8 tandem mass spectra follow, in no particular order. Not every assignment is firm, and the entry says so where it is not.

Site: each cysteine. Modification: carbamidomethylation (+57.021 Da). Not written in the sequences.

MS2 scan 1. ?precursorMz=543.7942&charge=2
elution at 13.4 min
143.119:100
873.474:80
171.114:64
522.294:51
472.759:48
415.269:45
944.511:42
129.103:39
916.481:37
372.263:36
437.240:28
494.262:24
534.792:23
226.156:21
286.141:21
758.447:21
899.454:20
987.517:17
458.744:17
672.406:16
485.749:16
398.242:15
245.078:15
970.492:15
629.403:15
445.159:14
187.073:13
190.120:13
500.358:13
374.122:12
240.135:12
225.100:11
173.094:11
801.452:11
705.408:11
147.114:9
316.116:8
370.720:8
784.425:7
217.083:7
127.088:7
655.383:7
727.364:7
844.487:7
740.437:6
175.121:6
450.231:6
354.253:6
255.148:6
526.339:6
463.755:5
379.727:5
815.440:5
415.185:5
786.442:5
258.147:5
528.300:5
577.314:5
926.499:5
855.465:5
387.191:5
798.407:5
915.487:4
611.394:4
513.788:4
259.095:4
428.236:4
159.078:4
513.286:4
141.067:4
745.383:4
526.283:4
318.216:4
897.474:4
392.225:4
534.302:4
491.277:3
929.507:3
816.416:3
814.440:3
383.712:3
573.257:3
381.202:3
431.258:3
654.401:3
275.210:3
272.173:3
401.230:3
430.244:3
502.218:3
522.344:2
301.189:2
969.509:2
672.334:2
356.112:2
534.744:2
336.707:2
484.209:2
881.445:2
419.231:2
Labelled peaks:
147.114,y1 +K
318.216,y2 +K(+43.01)
415.269,y3 +P
672.406,y5 +EK
336.707,y5++
801.452,y6 +E
401.230,y6++
916.481,y7 +D
458.744,y7++
987.517,y8 +A
494.262,y8++
171.114,b2 +VA
286.141,b3 +D
415.185,b4 +E
129.103,y1-H2O
301.189,y2-NH3
398.242,y3-NH3
526.339,y4-NH3
654.401,y5-H2O
655.383,y5-NH3
784.425,y6-NH3
392.225,y6-H2O++
899.454,y7-NH3
450.231,y7-NH3++
969.509,y8-H2O
970.492,y8-NH3
485.749,y8-NH3++
143.119,a2
258.147,a3
387.191,a4
534.792,p-H2O++
159.078,internal-AD-CO
187.073,internal-AD
217.083,internal-DE-CO
226.156,internal-KP
245.078,internal-DE
259.095,internal-EE
316.116,internal-ADE
356.112,internal-DEE-H2O
374.122,internal-DEE
445.159,internal-ADEE
502.218,internal-DEEK
Candidate: VADEEKPK(+43.01)K
Estimated probability: 40%
Close rivals: VADEEK(+43.01)PKK (confidence 25%); VADEEKPKK(+43.01) (confidence 15%)
These differ only in where the modification sits.
Observed mass: 1085.574 Da

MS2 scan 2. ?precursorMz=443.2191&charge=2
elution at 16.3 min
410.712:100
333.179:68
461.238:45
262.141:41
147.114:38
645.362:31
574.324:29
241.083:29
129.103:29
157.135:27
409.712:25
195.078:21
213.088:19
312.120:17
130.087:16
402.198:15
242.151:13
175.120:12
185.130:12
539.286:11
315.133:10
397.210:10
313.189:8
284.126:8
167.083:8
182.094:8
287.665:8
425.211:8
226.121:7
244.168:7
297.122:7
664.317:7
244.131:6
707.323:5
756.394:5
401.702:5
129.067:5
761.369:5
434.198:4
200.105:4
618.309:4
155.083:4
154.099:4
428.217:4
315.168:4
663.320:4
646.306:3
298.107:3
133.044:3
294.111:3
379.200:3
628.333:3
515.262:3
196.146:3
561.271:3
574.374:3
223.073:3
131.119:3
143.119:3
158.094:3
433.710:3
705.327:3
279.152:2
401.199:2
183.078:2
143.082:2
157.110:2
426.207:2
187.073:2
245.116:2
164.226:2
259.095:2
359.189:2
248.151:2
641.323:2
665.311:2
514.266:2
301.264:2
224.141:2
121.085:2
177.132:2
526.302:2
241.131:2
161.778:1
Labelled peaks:
147.114,y1 +K
262.141,y2 +D
333.179,y3 +A
461.238,y4 +Q
574.324,y5 +L
287.665,y5++
645.362,y6 +A
756.394,y7 +E(-18.01)
241.083,b2 +EE(-18.01)
312.120,b3 +A
129.103,y1-H2O
130.087,y1-NH3
244.131,y2-H2O
245.116,y2-NH3
315.168,y3-H2O
279.152,y5-NH3++
628.333,y6-NH3
223.073,b2-H2O
294.111,b3-H2O
213.088,a2
284.126,a3
155.083,internal-E(-18.01)A-CO
157.135,internal-AL-CO
183.078,internal-E(-18.01)A
185.130,internal-AL
187.073,internal-AD
200.105,internal-QA
242.151,internal-LQ
313.189,internal-ALQ
315.133,internal-QAD
428.217,internal-LQAD
Candidate: EE(-18.01)ALQADK
Estimated probability: 50%
Close rivals: E(-18.01)EALQADK (confidence 40%)
These differ only in where the modification sits.
Observed mass: 884.424 Da

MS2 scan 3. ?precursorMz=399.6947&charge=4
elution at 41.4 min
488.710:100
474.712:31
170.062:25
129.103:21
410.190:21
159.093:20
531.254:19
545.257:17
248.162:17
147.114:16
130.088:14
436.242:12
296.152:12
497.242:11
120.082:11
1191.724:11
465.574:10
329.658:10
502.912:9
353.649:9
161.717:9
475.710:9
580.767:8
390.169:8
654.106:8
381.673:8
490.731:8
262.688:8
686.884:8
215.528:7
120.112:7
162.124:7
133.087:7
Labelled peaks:
147.114,y1 +K
248.162,y2 +T
436.242,y4 +ST
488.710,b9++
545.257,b10++ +L
580.767,b11++ +A
129.103,y1-H2O
130.088,y1-NH3
Candidate: AEHASSLLELASTTK, carrying a calcium ion in place of two protons (+37.947 Da) at an undetermined site
Estimated probability: 40%
Observed mass: 1594.750 Da

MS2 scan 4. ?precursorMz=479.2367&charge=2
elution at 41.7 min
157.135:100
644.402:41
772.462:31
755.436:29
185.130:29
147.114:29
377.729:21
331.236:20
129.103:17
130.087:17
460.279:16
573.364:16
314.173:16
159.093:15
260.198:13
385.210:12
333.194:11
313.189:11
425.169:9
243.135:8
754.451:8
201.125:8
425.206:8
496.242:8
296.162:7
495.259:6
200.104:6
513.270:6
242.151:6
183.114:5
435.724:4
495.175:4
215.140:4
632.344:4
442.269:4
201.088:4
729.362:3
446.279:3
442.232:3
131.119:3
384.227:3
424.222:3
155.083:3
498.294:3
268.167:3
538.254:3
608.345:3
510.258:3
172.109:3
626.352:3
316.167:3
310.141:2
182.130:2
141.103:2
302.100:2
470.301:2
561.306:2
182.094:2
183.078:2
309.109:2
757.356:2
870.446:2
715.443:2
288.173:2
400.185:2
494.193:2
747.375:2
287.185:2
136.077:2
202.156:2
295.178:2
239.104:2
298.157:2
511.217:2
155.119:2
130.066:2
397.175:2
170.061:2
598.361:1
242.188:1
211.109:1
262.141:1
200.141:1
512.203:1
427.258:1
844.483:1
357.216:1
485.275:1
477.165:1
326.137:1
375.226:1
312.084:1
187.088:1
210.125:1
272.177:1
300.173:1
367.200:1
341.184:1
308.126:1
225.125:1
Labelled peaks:
147.114,y1 +K
333.194,y2 +W
446.279,y3 +I
561.306,y4 +D
632.344,y5 +A
747.375,y6 +D
211.109,b2 +N(-17.03)L
326.137,b3 +D
397.175,b4 +A
512.203,b5 +D
129.103,y1-H2O
130.087,y1-NH3
316.167,y2-NH3
729.362,y6-H2O
308.126,b3-H2O
309.109,b3-NH3
494.193,b5-H2O
495.175,b5-NH3
183.114,a2
159.093,immonium W
Candidate: N(-17.03)LDADIWK
Estimated probability: 75%
Observed mass: 956.459 Da

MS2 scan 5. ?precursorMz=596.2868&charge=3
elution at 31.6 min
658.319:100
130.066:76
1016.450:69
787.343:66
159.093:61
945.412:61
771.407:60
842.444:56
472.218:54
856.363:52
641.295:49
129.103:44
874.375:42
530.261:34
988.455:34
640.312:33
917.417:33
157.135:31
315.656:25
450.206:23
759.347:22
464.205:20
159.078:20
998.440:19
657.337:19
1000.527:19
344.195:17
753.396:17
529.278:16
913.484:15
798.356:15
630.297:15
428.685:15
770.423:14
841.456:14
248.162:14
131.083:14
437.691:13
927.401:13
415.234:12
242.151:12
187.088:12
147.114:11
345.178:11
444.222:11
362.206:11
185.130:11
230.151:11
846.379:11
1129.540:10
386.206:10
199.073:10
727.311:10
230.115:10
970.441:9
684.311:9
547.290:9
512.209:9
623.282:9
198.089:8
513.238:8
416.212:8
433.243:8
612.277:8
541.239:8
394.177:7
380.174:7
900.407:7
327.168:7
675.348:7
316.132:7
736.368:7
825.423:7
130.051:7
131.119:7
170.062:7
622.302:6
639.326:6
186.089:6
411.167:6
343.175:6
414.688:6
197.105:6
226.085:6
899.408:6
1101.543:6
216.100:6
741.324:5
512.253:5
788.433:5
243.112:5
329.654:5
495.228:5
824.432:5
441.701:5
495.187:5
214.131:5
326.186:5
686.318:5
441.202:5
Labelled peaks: none made
Candidate: not identified
Observed mass: 1785.839 Da

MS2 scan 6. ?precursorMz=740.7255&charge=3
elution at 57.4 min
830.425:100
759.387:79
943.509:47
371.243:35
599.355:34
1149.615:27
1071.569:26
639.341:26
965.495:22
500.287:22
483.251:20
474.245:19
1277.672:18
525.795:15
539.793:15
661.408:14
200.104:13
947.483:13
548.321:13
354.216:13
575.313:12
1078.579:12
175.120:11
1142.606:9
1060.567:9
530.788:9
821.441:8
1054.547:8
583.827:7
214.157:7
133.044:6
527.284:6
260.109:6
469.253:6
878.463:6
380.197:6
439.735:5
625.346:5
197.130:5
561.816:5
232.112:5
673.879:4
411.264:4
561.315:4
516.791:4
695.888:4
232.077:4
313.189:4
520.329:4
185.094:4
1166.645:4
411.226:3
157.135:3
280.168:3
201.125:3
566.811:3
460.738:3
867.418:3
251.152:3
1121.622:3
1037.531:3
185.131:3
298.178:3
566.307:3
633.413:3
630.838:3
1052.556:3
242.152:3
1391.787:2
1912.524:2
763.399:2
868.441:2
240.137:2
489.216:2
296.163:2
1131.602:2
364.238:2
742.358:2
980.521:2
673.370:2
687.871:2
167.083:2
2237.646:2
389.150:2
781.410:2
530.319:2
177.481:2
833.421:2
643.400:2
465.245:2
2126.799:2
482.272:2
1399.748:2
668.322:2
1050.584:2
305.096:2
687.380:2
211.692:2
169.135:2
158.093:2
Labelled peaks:
175.120,y1 +R
371.243,y3 +PV
500.287,y4 +E
599.355,y5 +V
759.387,y6 +C
380.197,y6++
830.425,y7 +A
943.509,y8 +L
1071.569,y9 +Q
1142.606,y10 +A
1399.748,y13 +GSL
185.094,b2 +PS
298.178,b3 +L
411.264,b4 +L
548.321,b5 +H
661.408,b6 +L
821.441,b7 +C
411.226,b7++
878.463,b8 +G
439.735,b8++
965.495,b9 +S
483.251,b9++
1078.579,b10 +L
539.793,b10++
1149.615,b11 +A
575.313,b11++
1277.672,b12 +Q
639.341,b12++
695.888,b13++ +L
158.093,y1-NH3
354.216,y3-NH3
482.272,y4-H2O
742.358,y6-NH3
1054.547,y9-NH3
527.284,y9-H2O++
167.083,b2-H2O
280.168,b3-H2O
643.400,b6-H2O
947.483,b9-H2O
474.245,b9-H2O++
1060.567,b10-H2O
530.788,b10-H2O++
1131.602,b11-H2O
566.307,b11-H2O++
520.329,a5
633.413,a6
1050.584,a10
1121.622,a11
157.135,internal-LA-CO
169.135,internal-PV-CO
185.131,internal-LA
197.130,internal-PV
200.104,internal-AQ
201.125,internal-SL
214.157,internal-QL-CO
232.077,internal-AC
232.112,internal-CV-CO
242.152,internal-QL
251.152,internal-LH
260.109,internal-CV
305.096,internal-CGS
313.189,internal-LAQ
364.238,internal-LLH
389.150,internal-CVE
133.044,immonium C(cam)
566.811,b11-H2O++ isotope
Candidate: PSLLHLCGSLAQLACVEPVR
Estimated probability: 99%
Mass error: -0.4 ppm; Backbone bonds with an ion: 17 of 19; Observed mass: 2219.155 Da; Residues whose order the peaks leave open: P1-S2, P18-V19

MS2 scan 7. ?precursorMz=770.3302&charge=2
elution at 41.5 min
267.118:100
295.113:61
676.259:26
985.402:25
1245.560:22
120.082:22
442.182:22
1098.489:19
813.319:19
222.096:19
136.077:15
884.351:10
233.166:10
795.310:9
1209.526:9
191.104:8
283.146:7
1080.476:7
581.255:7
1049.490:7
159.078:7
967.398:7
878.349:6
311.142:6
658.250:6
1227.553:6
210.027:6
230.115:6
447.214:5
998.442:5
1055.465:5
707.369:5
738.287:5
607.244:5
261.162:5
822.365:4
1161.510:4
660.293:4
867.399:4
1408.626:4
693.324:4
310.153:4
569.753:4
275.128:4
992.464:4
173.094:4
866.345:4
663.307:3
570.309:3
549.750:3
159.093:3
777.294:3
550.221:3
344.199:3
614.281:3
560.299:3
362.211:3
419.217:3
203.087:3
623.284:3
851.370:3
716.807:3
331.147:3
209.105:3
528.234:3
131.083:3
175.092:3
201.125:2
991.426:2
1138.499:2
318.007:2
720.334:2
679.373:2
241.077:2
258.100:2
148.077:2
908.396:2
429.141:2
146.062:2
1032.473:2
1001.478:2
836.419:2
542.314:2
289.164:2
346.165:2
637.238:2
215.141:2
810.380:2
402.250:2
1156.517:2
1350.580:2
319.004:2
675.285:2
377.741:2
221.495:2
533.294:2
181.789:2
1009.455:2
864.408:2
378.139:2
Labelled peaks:
289.164,y2 +NR
402.250,y3 +L
533.294,y4 +M
693.324,y5 +C
822.365,y6 +E
992.464,y8 +GL
1049.490,y9 +G
1209.526,y10 +C
1408.626,y12 +AQ
203.087,b2 +MA
331.147,b3 +Q
1032.473,y9-NH3
660.293,y11-H2O++
175.092,a2
Candidate: MAQCGGLECMLNR
Estimated probability: 90%
Mass error: -0.2 ppm; Backbone bonds with an ion: 10 of 12; Observed mass: 1538.646 Da; Residues whose order the peaks leave open: G6-L7, N12-R13

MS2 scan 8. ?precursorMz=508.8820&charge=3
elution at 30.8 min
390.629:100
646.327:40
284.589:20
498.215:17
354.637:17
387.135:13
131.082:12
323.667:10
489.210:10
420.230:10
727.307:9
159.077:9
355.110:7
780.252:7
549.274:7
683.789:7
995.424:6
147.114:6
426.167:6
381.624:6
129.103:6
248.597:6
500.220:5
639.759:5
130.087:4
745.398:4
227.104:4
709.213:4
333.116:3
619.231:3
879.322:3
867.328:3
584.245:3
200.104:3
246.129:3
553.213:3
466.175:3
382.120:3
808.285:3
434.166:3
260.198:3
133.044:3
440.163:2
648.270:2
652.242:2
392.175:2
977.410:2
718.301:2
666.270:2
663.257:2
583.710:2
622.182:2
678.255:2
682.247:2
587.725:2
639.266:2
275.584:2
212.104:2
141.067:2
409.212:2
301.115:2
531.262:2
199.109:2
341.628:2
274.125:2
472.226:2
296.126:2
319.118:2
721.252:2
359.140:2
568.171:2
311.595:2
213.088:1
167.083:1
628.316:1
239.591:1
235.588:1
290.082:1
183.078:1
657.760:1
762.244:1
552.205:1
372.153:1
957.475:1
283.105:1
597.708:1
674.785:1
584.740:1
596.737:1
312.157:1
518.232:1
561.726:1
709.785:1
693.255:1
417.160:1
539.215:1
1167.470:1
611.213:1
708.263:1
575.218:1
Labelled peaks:
147.114,y1 +K
260.198,y2 +L
420.230,y3 +C
549.274,y4 +E
646.327,y5 +P
323.667,y5++
745.398,y6 +V
957.475,y8 +PD
1167.470,y10 +GD(+37.95)
584.245,y10++
648.270,y11++ +Q
683.789,y12++ +A
727.307,y13++ +S
159.077,b2 +AS
568.171,b6
780.252,b8 +PD
879.322,b9 +V
129.103,y1-H2O
130.087,y1-NH3
531.262,y4-H2O
628.316,y5-H2O
639.266,y11-H2O++
639.759,y11-NH3++
674.785,y12-H2O++
718.301,y13-H2O++
141.067,b2-H2O
212.104,b3-H2O
762.244,b8-H2O
131.082,a2
312.157,internal-PDV
387.135,internal-PEC
409.212,internal-PDVP
500.220,internal-PECL
133.044,immonium C(cam)
Candidate: ASAQGDPDVPECLK with a calcium ion in place of two protons (+37.947 Da) (unlocalised)
Estimated probability: 90%
Observed mass: 1523.624 Da

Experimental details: For digestion, trypsin was used. Acquisition: HCD on Orbitrap Exploris 480.